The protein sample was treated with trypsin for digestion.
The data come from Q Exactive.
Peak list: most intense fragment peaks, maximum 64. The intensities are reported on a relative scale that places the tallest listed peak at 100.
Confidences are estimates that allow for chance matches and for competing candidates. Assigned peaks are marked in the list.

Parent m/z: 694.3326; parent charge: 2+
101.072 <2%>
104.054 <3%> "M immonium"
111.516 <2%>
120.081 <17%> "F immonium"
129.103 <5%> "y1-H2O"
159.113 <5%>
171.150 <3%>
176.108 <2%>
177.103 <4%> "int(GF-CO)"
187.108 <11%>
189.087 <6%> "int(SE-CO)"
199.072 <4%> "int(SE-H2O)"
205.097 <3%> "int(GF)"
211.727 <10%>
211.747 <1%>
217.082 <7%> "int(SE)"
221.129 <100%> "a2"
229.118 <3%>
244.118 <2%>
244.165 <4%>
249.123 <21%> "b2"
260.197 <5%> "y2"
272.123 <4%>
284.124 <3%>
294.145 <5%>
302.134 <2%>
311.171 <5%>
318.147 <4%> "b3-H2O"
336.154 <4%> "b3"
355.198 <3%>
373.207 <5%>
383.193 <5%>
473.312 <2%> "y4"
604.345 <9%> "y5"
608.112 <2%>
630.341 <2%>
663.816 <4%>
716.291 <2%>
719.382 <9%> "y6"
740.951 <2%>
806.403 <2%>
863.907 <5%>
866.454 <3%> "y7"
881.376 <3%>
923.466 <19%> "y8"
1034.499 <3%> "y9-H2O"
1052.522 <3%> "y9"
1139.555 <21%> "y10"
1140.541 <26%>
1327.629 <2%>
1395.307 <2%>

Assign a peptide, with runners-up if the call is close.
TFSEGFN(+0.98)MNVIK
Conf.: 0.98